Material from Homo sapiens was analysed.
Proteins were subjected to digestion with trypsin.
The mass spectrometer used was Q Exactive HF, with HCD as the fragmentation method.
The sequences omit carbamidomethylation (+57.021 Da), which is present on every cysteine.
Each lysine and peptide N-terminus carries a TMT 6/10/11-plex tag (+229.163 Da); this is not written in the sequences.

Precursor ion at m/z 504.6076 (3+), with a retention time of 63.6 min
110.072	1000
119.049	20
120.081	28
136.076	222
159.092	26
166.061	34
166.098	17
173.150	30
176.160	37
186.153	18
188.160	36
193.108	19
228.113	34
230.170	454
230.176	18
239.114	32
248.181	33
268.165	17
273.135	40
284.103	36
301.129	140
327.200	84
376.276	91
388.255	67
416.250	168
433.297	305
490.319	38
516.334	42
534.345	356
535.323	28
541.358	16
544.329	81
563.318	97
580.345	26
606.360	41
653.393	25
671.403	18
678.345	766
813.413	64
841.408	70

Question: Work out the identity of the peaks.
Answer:
376.276: y1+
433.297: y2+
534.345: y3+
671.403: y4+
416.250: b1+
563.318: b2+
678.345: b3+
841.408: b4+
516.334: y3-H2O+
653.393: y4-H2O+
327.200: y4-H2O++
388.255: a1+
535.323: a2+
813.413: a4+
239.114: internal-HT
273.135: internal-YH-CO
301.129: internal-YH
110.072: immonium H
120.081: immonium F
136.076: immonium Y
159.092: immonium W
230.170: tag ion

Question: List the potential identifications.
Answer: {"WFDYHTGK": "99%"}

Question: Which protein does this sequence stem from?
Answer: Sucrase-isomaltase, intestinal (SI, P14410), residues 1656 to 1663.

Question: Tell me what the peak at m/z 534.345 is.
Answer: The ion y3+ accounts for m/z 534.345: the last 3 residues (TGK), charge 1+.

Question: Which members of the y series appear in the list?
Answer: y1, y2, y3 and y4.

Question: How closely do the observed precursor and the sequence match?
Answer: By calculation the m/z is 504.6064, which means an error of +2.3 ppm.